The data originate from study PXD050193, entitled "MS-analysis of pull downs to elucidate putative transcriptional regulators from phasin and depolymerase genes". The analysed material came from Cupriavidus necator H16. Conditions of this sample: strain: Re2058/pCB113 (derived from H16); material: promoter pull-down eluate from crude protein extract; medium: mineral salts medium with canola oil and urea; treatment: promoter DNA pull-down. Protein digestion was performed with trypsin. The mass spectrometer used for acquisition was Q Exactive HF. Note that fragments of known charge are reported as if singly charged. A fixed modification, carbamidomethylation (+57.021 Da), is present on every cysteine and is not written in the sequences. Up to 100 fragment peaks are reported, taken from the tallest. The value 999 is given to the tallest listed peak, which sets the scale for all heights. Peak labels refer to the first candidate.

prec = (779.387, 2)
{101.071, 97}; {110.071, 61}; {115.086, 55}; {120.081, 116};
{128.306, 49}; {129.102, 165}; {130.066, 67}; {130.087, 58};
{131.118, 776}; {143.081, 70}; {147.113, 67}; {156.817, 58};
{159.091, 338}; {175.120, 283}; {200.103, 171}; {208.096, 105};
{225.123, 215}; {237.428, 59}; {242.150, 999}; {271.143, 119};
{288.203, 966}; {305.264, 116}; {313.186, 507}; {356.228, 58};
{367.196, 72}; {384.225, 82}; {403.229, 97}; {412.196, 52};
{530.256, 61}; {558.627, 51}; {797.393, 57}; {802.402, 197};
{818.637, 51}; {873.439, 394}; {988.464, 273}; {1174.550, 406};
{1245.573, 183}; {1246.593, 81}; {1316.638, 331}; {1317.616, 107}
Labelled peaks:
175.120	y1 +R
288.203	y2 +I
403.229	y3 +D
802.402	y7
873.439	y8 +A
988.464	y9 +D
1174.550	y10 +W
1245.573	y11 +A
1316.638	y12 +A
242.150	b2 +LQ
313.186	b3 +A
384.225	b4 +A
225.123	b2-NH3
367.196	b4-NH3
356.228	a4
115.086	int AA-CO
143.081	int AA
200.103	int QA
101.071	immonium Q
159.091	immonium W
Shortlist:
1. LQAAWDAGNLDDIR	99%
Monoisotopic mass: 1556.7583 Da
Cleavages seen: 9 of 13
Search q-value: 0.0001
Protein's organism: Cupriavidus necator
Observed mass: 1556.759 Da
Stretches of unproven order: L1-Q2, G8-D11